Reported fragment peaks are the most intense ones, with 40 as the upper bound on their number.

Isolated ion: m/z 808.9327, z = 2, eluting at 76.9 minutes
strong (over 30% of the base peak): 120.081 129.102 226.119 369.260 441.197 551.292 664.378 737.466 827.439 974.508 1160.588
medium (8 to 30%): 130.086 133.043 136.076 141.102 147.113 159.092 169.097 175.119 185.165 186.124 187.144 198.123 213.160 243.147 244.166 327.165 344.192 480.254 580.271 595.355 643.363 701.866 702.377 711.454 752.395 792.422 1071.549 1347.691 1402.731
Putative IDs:
1) ITGK[Carbamidomethyl]WFYIASAFR - 0.75
2) other - 0.25
Measured neutral mass: 1615.851 Da
Labelled peaks:
120.081: immonium F
136.076: immonium Y
159.092: immonium W
175.119: y1
187.144: a2
243.147: internal GK[Carbamidomethyl]
244.166: a3
344.192: internal TGK[Carbamidomethyl]
480.254: y4
551.292: y5
664.378: y6
701.866: y11++
752.395: y12++
827.439: y7
974.508: y8
1160.588: y9
1402.731: y11

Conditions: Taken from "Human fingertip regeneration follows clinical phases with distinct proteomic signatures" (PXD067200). Biological source: Homo sapiens. The sample: material: wound fluid; clinical group: fingertip amputation wound; treatment: silicone finger cap. The peptides result from digestion with trypsin. Mass spectrometer used: Q Exactive HF.